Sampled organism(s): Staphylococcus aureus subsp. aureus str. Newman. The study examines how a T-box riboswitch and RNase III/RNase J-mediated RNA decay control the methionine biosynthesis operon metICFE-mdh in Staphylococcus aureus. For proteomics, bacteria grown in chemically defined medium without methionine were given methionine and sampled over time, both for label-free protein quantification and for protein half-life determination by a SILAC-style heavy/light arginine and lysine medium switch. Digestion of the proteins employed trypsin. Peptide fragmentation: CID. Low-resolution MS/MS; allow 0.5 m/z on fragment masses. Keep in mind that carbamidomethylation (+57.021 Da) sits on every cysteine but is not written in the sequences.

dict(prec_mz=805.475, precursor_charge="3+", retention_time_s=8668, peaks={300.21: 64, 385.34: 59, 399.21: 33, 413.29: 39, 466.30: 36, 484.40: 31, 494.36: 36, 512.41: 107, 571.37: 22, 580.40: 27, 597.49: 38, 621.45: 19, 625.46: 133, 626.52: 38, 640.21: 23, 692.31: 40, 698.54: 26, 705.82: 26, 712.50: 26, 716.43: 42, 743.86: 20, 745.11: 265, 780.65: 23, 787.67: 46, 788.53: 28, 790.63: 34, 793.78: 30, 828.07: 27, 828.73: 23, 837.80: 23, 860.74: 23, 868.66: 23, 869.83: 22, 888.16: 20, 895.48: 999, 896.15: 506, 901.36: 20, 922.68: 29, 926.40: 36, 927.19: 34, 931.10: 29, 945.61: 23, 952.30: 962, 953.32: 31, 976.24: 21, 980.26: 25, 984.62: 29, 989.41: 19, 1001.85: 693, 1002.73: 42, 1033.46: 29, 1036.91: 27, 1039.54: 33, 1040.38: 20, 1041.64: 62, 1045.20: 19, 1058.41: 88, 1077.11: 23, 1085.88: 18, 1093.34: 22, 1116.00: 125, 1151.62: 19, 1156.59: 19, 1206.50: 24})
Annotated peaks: 466.30: y4, 692.31: y6, 984.62: y9, 745.11: y13++, 895.48: y15++, 952.30: y16++, 1001.85: y17++, 1058.41: y18++, 1116.00: y19++, 300.21: b3, 413.29: b4, 512.41: b5, 625.46: b6, 926.40: b8, 494.36: b5-H2O, 626.52: b6 M+1
Proposed sequence: LADIVLWDPIFFGVK(+8)PELVVK(+8) (confident, 99%)
Formula: C107[13C]12H184N20[15N]4O28 | Calculated mass: 2413.3996 Da | Intensity explained: 67% | Cleavages seen: 9 of 20 | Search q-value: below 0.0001 | From protein: Urease subunit alpha (ureC, A6QJD0) | Position in protein: 433-453 | Protein's organism: Staphylococcus aureus | Observed mass: 2413.403 Da